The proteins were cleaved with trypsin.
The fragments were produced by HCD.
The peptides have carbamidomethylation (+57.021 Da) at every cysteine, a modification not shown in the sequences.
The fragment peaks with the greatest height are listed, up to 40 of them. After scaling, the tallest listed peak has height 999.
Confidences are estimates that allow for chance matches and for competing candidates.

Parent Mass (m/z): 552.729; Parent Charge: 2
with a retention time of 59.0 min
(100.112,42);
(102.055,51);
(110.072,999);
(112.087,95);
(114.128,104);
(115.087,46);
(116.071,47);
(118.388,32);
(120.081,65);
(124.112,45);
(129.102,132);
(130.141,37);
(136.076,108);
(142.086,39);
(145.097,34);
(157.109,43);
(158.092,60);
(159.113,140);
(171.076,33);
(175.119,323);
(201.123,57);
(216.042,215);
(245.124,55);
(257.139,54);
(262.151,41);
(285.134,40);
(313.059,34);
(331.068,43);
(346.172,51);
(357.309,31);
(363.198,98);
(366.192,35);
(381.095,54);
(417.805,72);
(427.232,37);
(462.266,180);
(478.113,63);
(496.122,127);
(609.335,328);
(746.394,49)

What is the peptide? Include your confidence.
DY[+79.9663]HFVTSR - 99%

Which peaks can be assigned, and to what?
  110.072 immonium H
  112.087 immonium R-NH3
  120.081 immonium F
  136.076 immonium Y
  157.109 y1-H2O+
  158.092 y1-NH3+
  175.119 y1+
  201.123 internal VT
  216.042 immonium Y(ph)
  245.124 y2-NH3+
  257.139 internal HF-CO
  262.151 y2+
  285.134 internal HF
  331.068 a2+
  346.172 y3-NH3+
  363.198 y3+
  381.095 internal Y[+79.9663]H
  462.266 y4+
  478.113 b3-H2O+
  496.122 b3+
  609.335 y5+
  746.394 y6+

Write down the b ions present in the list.
b3.

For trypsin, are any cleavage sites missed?
Missed cleavages: none.

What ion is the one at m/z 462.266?
The ion at m/z 462.266 is y4+, corresponding to the last 4 residues (VTSR), charge 1+.